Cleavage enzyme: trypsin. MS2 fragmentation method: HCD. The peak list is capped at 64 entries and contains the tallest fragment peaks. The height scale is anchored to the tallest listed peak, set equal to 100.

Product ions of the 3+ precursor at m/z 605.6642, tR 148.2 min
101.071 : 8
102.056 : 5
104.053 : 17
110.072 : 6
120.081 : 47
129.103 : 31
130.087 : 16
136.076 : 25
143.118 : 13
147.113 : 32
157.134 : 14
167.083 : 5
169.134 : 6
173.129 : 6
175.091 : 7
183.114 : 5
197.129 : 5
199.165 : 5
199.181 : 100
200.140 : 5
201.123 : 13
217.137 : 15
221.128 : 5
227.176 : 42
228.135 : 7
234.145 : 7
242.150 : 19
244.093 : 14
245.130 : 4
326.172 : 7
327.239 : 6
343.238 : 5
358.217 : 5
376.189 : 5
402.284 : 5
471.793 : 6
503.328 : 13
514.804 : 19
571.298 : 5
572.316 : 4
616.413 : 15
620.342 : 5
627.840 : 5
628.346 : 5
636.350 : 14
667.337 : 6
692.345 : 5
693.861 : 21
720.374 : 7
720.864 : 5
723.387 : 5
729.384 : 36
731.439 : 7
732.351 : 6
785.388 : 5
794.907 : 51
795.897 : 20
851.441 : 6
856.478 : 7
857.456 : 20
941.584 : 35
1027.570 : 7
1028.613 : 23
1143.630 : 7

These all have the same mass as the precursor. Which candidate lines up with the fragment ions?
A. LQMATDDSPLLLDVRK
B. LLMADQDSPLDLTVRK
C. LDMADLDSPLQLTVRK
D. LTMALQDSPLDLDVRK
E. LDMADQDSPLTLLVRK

B, i.e. LLMADQDSPLDLTVRK. Ion matches (b and y): 4 for A, 17 for B, 5 for C, 3 for D and 3 for E.

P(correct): 99%
Explained peaks: 147.113 (y1+), 402.284 (y3+), 503.328 (y4+), 616.413 (y5+), 731.439 (y6+), 941.584 (y8+), 1028.613 (y9+), 514.804 (y9++), 1143.630 (y10+), 572.316 (y10++), 636.350 (y11++), 693.861 (y12++), 729.384 (y13++), 794.907 (y14++), 851.441 (y15++), 227.176 (b2+), 358.217 (b3+), 129.103 (y1-H2O+), 130.087 (y1-NH3+), 627.840 (y11-NH3++), 720.374 (y13-H2O++), 720.864 (y13-NH3++), 199.181 (a2+), 173.129 (int. TV-CO), 183.114 (int. TV-H2O), 201.123 (int. TV), 217.137 (int. LM-CO), 244.093 (int. DQ), 245.130 (int. LM), 326.172 (int. PLD), 101.071 (immonium Q), 104.053 (immonium M), 628.346 (y11-NH3++ isotope)